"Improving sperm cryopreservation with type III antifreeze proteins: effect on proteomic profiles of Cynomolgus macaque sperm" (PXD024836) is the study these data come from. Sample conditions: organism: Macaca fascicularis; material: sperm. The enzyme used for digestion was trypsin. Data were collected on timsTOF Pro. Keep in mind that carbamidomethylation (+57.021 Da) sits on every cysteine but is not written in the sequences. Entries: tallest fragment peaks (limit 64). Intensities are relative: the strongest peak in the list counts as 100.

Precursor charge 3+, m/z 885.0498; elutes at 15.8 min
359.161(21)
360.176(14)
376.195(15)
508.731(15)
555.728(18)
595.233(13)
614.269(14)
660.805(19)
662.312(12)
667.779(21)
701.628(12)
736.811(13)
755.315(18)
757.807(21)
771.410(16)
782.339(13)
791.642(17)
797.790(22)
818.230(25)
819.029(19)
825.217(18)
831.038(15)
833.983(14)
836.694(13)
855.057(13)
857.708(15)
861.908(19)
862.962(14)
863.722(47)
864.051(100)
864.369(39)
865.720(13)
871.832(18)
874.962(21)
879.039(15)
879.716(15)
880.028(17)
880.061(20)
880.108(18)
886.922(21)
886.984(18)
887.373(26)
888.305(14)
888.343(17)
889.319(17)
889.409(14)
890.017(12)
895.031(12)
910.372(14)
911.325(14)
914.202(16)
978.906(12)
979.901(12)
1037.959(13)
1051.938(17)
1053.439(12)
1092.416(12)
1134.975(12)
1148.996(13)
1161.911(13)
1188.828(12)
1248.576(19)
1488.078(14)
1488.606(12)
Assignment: RSDKGEEQCQDHQELDFISGM[Oxidation]K (60%); else something unlisted (40%)
Peaks accounted for: b3+ = 359.161, y11++ = 660.805, precursor-CH4SO+++ = 863.722, precursor-CH4SO+++ iso1 = 864.051, b14++ = 864.369, precursor-H2O+++ = 879.039, b17++ = 1051.938